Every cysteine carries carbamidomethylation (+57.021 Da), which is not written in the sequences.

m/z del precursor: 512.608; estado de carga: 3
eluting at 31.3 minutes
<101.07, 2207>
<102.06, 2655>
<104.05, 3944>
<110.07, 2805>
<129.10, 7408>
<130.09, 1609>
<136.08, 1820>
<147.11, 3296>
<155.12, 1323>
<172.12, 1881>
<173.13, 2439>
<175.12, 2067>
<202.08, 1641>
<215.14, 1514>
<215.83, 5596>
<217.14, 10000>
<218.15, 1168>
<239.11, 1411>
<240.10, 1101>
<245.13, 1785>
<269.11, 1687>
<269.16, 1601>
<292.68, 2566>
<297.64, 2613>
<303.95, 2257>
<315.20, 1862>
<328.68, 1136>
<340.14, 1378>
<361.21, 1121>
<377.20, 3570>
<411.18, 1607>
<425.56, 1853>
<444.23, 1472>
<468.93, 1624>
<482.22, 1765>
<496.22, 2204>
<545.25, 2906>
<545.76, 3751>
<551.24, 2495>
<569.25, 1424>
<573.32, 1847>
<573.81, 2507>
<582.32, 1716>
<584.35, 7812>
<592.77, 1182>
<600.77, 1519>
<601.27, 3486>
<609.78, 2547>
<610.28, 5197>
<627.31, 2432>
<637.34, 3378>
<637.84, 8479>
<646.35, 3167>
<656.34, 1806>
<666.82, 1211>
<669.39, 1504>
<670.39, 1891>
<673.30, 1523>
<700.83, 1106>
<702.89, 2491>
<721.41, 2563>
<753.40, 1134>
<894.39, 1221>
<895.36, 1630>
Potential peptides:
1. MLQQEGKHPAQLR (confidence 99%)
Elemental formula: C65H110N22O19S
Monoisotopic mass: 1534.8038 Da
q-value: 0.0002
From protein: Pyrroline-5-carboxylate reductase 3 (Pycr3, Q9DCC4)
Protein positions: 219-231
Protein's organism: Mus musculus
Order taken from the database: Q4-K7, P9-L12
Fragment assignments: {"y1": 175.12, "y5": 584.35, "y5^2": 292.68, "y6": 721.41, "y6^2": 361.21, "y10^2": 582.32, "y11^2": 646.35, "y12^2": 702.89, "y12^3": 468.93, "b2": 245.13, "y10-18^2": 573.32, "y10-17^2": 573.81, "y11-18^2": 637.34, "y11-17^2": 637.84, "a2": 217.14, "immonium Q": 101.07, "immonium E": 102.06, "immonium M": 104.05, "immonium H": 110.07}

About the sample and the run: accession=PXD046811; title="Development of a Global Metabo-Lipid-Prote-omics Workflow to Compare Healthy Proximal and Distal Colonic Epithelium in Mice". Sample origin: Mus musculus. Experimental condition: genotype: wild type; health: healthy. Protease used: trypsin. Spectra were recorded on Q Exactive HF-X using HCD fragmentation.